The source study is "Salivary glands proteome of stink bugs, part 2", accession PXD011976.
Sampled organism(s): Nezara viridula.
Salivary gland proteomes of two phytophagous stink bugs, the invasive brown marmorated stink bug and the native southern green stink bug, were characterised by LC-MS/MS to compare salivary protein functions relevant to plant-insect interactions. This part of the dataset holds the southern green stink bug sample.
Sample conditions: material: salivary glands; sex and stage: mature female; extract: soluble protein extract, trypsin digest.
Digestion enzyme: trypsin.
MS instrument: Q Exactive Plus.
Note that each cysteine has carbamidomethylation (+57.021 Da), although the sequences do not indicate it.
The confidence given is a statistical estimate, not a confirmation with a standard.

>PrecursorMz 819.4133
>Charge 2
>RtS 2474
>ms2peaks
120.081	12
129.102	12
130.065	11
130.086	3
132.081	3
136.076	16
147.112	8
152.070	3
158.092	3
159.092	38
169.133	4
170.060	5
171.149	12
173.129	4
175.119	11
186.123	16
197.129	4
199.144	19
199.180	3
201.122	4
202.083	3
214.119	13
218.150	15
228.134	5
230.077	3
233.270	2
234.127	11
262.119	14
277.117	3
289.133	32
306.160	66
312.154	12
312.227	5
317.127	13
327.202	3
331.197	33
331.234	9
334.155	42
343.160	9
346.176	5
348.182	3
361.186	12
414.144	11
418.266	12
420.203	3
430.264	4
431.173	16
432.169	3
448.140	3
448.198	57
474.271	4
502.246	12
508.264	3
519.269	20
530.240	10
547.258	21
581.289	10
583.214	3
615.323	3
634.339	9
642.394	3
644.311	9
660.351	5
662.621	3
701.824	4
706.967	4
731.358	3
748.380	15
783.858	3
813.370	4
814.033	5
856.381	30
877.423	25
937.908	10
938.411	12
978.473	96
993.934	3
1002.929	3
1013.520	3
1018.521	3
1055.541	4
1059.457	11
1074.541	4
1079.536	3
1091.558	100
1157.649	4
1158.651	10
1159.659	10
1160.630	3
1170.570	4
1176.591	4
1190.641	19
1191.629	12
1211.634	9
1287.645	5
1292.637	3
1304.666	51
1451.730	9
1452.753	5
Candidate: WFNVITENSESIAK, 99%
PTMs: none
Chemical formula: C74H112N18O24
Explained intensity: 57%
Bond coverage: 12 of 13
Protein: Aldehyde dehydrogenase domain-containing protein (NEZAVI_LOCUS4236, A0A9P0EGN5)
Protein's organism: Nezara viridula
Order not shown by the fragments: S9-E10
Labelled peaks: {"120.081": "immonium F", "129.102": "y1-H2O+", "130.086": "y1-NH3+", "147.112": "y1+", "159.092": "immonium W", "186.123": "internal NV-CO", "201.122": "y2-NH3+", "202.083": "internal NS", "214.119": "internal NV", "218.150": "y2+", "262.119": "internal FN", "306.160": "a2+", "327.202": "internal NVI", "331.234": "y3+", "334.155": "b2+", "361.186": "internal FNV", "418.266": "y4+", "420.203": "a3+", "431.173": "b3-NH3+", "448.198": "b3+", "474.271": "internal FNVI", "530.240": "b4-NH3+", "634.339": "y6+", "660.351": "b5+", "731.358": "y7-NH3+", "748.380": "y7+", "877.423": "y8+", "978.473": "y9+", "1074.541": "y10-NH3+", "1091.558": "y10+", "1287.645": "y12-NH3+", "1304.666": "y12+", "1451.730": "y13+"}